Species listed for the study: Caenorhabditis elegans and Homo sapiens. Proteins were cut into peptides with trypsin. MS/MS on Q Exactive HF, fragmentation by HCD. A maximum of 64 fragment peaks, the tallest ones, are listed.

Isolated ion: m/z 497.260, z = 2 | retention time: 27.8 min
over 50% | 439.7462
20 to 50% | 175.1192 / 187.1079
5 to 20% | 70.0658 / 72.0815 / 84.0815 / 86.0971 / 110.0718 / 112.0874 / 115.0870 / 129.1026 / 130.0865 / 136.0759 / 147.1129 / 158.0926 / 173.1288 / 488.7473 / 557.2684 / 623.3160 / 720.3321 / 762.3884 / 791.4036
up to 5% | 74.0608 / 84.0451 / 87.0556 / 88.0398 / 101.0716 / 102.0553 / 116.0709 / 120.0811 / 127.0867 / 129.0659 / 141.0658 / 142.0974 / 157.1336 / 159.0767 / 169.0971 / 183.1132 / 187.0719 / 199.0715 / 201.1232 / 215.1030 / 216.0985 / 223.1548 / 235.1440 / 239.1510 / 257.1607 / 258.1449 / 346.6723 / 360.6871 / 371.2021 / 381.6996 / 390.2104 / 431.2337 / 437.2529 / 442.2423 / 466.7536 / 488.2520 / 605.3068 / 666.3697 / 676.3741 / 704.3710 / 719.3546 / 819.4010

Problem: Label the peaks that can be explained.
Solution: [(175.1192, "y1 +R"), (437.2529, "y3 +YV"), (623.3160, "y5 +GE"), (390.2104, "y6^2+ +R"), (439.7462, "y7^2+ +V"), (215.1030, "b2 +DV"), (371.2021, "b3 +R"), (557.2684, "b5 +GE"), (720.3321, "b6 +Y"), (819.4010, "b7 +V"), (158.0926, "y1-NH3"), (257.1607, "y2-NH3"), (605.3068, "y5-H2O"), (762.3884, "y6-NH3"), (381.6996, "y6-NH3^2+"), (431.2337, "y7-NH3^2+"), (88.0398, "a1"), (187.1079, "a2"), (791.4036, "a7"), (488.2520, "prec-H2O^2+"), (488.7473, "prec-NH3^2+"), (159.0767, "GE-CO internal"), (187.0719, "GE internal"), (442.2423, "VRGE internal"), (72.0815, "imm(V)"), (84.0451, "imm(E-H2O)"), (102.0553, "imm(E)"), (112.0874, "imm(R-NH3)"), (136.0759, "imm(Y)")]

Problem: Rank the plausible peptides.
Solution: DVRGEYVR, probability 99%

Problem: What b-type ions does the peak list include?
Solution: b2, b3, b5, b6 and b7.

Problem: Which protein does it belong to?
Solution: Calponin-like protein OV9M (clik-1, Q23050, Caenorhabditis elegans), residues 396 to 403.